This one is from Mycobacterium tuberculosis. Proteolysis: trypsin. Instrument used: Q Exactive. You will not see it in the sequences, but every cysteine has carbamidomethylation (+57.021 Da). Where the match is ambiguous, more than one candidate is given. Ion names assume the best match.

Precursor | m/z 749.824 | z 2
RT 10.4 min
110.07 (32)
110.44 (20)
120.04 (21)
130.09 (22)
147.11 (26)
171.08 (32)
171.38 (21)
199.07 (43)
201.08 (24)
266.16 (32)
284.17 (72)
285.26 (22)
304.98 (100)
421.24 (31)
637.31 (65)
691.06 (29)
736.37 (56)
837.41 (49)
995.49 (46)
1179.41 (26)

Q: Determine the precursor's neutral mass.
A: 1497.633 Da, calculated as (m/z − 1.00728) × 2.

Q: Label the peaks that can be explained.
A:
110.07 → imm. H
130.09 → y1-NH3
147.11 → y1
199.07 → b2-H2O
266.16 → y2-H2O
284.17 → y2
421.24 → y3
637.31 → y5
736.37 → y6
837.41 → y7
995.49 → y9

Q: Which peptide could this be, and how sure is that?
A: ESDGDGTTVESHHK
Probability: 99%

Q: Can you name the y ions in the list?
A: y1, y2, y3, y5, y6, y7 and y9.

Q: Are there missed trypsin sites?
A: Missed cleavages: none.

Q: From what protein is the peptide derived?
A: Cytochrome bc1 complex Rieske iron-sulfur subunit (qcrA, P9WH23), residues 294 to 307.

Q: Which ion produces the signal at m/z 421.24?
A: The peak at m/z 421.24 comes from y3, that is, the last 3 residues (HHK), charge 1+.